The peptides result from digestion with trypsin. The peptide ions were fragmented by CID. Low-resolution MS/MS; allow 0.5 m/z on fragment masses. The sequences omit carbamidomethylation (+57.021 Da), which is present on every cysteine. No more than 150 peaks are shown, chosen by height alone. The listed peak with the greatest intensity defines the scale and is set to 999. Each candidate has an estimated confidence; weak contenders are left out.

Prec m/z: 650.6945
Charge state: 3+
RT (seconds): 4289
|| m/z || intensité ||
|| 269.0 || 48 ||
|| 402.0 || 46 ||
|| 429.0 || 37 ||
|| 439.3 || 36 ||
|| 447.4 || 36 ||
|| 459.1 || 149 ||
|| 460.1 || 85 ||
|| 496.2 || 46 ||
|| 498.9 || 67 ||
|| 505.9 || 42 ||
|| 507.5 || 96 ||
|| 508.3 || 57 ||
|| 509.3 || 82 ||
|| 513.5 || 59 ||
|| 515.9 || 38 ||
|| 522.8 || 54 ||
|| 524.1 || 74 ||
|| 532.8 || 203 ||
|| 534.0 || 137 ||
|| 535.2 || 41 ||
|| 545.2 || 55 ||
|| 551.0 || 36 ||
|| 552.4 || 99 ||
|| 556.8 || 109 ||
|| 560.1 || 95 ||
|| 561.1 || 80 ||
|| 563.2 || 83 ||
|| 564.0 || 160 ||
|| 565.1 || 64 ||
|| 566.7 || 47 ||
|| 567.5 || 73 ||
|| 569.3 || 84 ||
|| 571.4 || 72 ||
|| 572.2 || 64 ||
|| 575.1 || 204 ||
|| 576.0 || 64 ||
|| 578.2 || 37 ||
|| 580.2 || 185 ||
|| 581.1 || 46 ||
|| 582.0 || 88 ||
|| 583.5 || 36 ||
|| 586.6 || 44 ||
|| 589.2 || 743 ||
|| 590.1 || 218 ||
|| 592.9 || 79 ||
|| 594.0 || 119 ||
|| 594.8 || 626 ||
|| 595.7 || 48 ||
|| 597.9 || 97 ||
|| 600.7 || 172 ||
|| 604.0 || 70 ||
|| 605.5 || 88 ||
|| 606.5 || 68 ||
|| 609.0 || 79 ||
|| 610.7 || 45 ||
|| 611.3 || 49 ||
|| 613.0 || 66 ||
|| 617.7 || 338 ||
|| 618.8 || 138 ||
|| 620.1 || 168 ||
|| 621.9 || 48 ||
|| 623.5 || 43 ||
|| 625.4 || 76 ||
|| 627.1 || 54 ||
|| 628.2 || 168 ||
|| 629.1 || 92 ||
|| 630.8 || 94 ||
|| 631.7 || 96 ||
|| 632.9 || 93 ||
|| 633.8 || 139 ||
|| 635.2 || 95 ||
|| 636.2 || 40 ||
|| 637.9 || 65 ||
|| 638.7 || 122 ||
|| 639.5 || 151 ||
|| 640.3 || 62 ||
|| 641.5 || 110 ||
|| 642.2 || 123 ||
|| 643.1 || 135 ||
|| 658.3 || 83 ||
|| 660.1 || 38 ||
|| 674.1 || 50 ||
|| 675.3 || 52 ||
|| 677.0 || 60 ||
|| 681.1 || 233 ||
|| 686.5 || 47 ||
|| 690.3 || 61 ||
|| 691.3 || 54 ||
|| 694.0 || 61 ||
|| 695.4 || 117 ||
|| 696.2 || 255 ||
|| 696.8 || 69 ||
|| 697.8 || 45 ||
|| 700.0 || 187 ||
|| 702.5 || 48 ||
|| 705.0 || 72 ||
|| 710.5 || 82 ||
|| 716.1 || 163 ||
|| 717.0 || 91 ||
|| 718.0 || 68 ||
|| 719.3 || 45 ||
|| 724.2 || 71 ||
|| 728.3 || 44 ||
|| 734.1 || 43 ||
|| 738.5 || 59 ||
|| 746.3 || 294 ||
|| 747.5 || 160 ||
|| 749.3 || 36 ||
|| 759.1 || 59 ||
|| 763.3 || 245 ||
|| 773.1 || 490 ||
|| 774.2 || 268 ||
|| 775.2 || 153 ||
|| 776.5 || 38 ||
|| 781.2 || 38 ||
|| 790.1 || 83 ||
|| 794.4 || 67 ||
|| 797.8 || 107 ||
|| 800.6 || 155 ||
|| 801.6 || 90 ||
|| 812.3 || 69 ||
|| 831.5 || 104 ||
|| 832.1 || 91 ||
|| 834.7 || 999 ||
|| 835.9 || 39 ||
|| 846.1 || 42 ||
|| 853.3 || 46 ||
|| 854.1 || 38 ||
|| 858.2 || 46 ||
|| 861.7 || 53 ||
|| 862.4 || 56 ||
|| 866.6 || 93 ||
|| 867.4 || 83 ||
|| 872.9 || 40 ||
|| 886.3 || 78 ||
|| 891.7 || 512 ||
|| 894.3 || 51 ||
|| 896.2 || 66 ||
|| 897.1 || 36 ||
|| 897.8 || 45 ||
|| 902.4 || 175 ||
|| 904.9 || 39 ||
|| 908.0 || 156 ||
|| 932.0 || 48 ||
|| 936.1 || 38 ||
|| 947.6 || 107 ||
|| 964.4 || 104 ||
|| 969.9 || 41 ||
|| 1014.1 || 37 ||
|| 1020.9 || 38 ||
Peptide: EHDLSLLQQLGGVTGLAAK (firm, 99%)
Modifications: none | Theoretical neutral mass: 1949.0582 Da | Intensity explained: 13% | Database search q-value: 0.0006 | Observed mass: 1949.062 Da
Marked peaks: 695.4 b6; 532.8 b9^2; 589.2 b10^2; 617.7 b11^2; 696.2 b13^2; 746.3 b14^2; 831.5 b16^2